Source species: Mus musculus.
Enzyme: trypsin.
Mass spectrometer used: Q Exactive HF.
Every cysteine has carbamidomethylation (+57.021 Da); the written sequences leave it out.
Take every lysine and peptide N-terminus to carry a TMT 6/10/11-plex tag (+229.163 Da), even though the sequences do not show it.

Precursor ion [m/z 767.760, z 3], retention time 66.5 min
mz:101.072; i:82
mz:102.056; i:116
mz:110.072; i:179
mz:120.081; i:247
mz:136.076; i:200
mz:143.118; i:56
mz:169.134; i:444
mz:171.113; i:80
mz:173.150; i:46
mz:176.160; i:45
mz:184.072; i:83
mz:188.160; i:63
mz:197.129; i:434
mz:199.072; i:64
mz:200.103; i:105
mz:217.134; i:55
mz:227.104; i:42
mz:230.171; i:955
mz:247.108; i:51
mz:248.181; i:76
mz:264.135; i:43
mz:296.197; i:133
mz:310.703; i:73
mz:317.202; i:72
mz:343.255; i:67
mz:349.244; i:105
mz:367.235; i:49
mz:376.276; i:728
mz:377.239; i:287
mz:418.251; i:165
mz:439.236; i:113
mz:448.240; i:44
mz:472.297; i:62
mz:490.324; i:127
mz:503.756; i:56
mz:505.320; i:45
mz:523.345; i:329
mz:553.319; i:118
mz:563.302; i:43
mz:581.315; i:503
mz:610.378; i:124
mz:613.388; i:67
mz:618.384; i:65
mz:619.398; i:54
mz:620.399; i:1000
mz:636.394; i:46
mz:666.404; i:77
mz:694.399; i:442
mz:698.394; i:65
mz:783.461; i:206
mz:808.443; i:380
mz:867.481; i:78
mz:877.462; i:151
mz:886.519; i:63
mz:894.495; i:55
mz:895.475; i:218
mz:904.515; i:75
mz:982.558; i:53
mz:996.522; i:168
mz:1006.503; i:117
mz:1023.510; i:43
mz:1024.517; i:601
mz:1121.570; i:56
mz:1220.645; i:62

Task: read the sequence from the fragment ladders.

In neutral form, the 3+ precursor at m/z 767.760 has a mass of 2300.258 Da.

Reading from the C-terminal end, the y series starts at water plus a proton (19.018):
y1 376.276: +357.258 = K(+229.16)
y2 523.345: +147.069 = F
y3 620.399: +97.054 = P
y4 783.461: +163.062 = Y
y6 982.558: +199.097 = a gap that could be A + Q
Subtract the last y ion from the whole peptide (MH+): 1318.71 = a gap that this step does not resolve

b ions: N-terminus first, starting mass one proton (1.007):
b1 317.202: +316.195 = S with the terminal +229.16
b2 418.251: +101.049 = T
b3 581.315: +163.064 = Y
b4 694.399: +113.084 = L/I
b5 808.443: +114.044 = N
b6 895.475: +87.032 = S
b7 1024.517: +129.042 = E
b8 1121.570: +97.053 = P
b9 1220.645: +99.075 = V

Across the two ladders, b 1220.645 to the complement of y 982.558: 99.07 = V

Putting the steps together: STYLNSEPVV[199.097]YPFK. This is not a full sequence. L is written for L/I.

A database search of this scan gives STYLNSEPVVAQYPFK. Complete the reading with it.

Gap 199.097 -> AQ (199.096)
Whole peptide: calculated 2300.246 Da, measured 2300.258.

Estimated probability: 99%
Peaks accounted for: y1 at 376.276, y2 at 523.345, y3 at 620.399, y3++ at 310.703, y4 at 783.461, y6 at 982.558, b1 at 317.202, b2 at 418.251, b3 at 581.315, b4 at 694.399, b5 at 808.443, b6 at 895.475, b7 at 1024.517, b8 at 1121.570, b9 at 1220.645, y5-NH3 at 894.495, b3-H2O at 563.302, b6-H2O at 877.462, b7-H2O at 1006.503, a3 at 553.319, a4 at 666.404, a6 at 867.481, a7 at 996.522, internal-VA-CO at 143.118, internal-PV-CO at 169.134, internal-VA at 171.113, internal-PV at 197.129, internal-AQ at 200.103, internal-EP at 227.104, internal-PVV at 296.197, internal-PVVA at 367.235, Q immonium at 101.072, E immonium at 102.056, F immonium at 120.081, Y immonium at 136.076, whole tag at 230.171